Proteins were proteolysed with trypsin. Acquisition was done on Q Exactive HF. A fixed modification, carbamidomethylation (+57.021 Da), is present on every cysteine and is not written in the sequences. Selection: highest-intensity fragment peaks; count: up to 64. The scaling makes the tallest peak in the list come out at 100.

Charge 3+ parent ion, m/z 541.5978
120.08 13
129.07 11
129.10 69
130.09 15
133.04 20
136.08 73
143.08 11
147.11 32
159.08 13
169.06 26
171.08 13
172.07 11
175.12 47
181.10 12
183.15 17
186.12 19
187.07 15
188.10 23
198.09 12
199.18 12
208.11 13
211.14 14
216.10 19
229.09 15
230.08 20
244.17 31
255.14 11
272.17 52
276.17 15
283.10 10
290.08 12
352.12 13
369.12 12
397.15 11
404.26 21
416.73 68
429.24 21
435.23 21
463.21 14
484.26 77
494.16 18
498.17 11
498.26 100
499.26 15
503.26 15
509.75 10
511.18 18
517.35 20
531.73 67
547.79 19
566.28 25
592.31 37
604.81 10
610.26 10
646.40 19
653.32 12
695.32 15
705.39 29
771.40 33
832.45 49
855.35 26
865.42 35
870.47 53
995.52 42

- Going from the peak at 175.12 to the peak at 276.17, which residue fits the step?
  The spacing of 101.05 matches threonine (T), whose residue mass is 101.05.

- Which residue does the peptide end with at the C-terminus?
  R, that is, arginine.

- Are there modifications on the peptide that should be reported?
  Modifications to report: none.

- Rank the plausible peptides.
  EGGGNNVYGEEIKTR
ID confidence: confident, 99%

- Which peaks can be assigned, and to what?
  136.08	immonium Y
159.08	a(2)
169.06	b(2)-H2O
172.07	internal GGG
175.12	y(1)
187.07	b(2)
216.10	a(3)
229.09	internal GGN
276.17	y(2)
283.10	b(4)-H2O
397.15	b(5)-H2O
404.26	y(3)
416.73	y(7)(2+)
498.26	y(8)(2+)
511.18	b(6)-H2O
517.35	y(4)
547.79	y(9)(2+)
604.81	y(10)(2+)
610.26	b(7)-H2O
653.32	y(11)-NH3(2+)
832.45	y(7)
995.52	y(8)

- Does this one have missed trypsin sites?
  Yes: after K13 (1 in all).

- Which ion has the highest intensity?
  m/z 498.26 = y(8)(2+); the last 8 residues (YGEEIKTR), charge 2+.

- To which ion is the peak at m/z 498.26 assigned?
  That's y(8)(2+) at m/z 498.26, in other words the last 8 residues (YGEEIKTR), charge 2+.